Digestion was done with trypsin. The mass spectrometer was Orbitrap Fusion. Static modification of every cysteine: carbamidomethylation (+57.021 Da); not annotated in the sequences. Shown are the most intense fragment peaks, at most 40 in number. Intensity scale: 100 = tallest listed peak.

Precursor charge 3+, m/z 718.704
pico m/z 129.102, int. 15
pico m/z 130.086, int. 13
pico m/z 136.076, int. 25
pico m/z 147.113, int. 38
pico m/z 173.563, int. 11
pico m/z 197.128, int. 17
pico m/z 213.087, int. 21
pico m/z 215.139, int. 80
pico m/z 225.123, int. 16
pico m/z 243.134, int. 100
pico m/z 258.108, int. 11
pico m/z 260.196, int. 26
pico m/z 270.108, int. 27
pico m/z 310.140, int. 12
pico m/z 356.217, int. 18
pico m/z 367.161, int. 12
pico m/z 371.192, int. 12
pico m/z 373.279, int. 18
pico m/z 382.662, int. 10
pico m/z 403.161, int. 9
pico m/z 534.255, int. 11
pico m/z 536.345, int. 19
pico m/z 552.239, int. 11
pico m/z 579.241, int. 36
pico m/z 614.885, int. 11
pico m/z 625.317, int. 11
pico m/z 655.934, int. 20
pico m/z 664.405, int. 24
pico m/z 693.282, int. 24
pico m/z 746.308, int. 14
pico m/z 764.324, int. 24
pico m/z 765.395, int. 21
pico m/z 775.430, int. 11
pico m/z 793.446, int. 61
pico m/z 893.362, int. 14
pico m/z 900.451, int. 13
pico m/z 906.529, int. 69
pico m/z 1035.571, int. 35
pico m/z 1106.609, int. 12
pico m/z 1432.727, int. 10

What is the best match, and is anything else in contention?
ELLPDGPPDNAELEQYLIK
Confidence: 0.99

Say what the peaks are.
  147.11 y1
  260.20 y2
  373.28 y3
  536.35 y4
  664.41 y5
  793.45 y6
  906.53 y7
  1035.57 y8
  1106.61 y9
  1432.73 y12
  765.40 y13^2
  243.13 b2
  356.22 b3
  625.32 b6
  129.10 y1-18
  130.09 y1-17
  775.43 y6-18
  225.12 b2-18
  215.14 a2
  213.09 PD internal
  258.11 EQ internal
  270.11 PDG internal
  310.14 PPD internal
  367.16 PDGP internal
  371.19 LEQ internal
  534.26 LEQY internal
  579.24 PDGPPD internal
  136.08 immonium Y

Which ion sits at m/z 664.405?
m/z 664.405 = y5; the last 5 residues (QYLIK), charge 1+.

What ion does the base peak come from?
The ion at m/z 243.134 is b2, corresponding to the first 2 residues (EL), charge 1+.

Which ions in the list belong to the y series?
y1, y2, y3, y4, y5, y6, y7, y8, y9, y12 and y13.

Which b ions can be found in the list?
b2, b3 and b6.